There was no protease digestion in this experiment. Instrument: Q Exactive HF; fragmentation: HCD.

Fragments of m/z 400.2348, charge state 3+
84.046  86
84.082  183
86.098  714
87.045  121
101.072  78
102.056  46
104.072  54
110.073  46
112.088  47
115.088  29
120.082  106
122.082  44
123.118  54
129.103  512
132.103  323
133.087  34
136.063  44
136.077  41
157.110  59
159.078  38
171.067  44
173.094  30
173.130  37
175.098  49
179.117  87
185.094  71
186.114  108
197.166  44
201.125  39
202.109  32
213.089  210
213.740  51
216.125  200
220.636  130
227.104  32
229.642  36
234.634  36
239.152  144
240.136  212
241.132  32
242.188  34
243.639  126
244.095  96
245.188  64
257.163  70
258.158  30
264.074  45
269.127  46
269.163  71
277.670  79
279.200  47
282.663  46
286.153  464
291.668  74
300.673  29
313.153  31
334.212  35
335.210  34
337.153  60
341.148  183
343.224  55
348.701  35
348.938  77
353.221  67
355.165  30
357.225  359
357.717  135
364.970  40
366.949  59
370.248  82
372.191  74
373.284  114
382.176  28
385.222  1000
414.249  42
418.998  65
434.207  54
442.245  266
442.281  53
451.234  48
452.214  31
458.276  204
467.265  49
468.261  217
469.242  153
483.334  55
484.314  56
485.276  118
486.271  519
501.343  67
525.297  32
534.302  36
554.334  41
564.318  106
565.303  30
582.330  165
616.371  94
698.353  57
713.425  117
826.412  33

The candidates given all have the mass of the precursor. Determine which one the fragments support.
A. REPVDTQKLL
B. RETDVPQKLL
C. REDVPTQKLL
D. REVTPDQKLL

Candidate D: REVTPDQKLL.

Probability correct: 99%
Peak labels:
385.222  b3
86.098  immonium L/I
486.271  b4
286.153  b2
132.103  y1
468.261  b4-H2O
213.089  int PD
458.276  a4
84.082  immonium K-NH3
341.148  int PDQ
582.330  int PDQKL
469.242  b4-NH3
243.639  b4^2
485.276  int DQKL
713.425  y6
373.284  y3
244.095  int DQ
616.371  y5
84.046  immonium E-H2O
370.248  int QKL
101.072  immonium Q
372.191  int DQK
185.094  int PD-CO
257.163  int QK
501.343  y4
245.188  y2
698.353  b6
484.314  y4-NH3
483.334  y4-H2O
112.088  immonium R-NH3
102.056  immonium E
269.127  b2-NH3
201.125  int VT
173.130  int VT-CO
234.634  b4-H2O^2
534.302  b9^2
348.701  y6-NH3^2
242.188  int KL
826.412  b7
525.297  b9-H2O^2
258.158  a2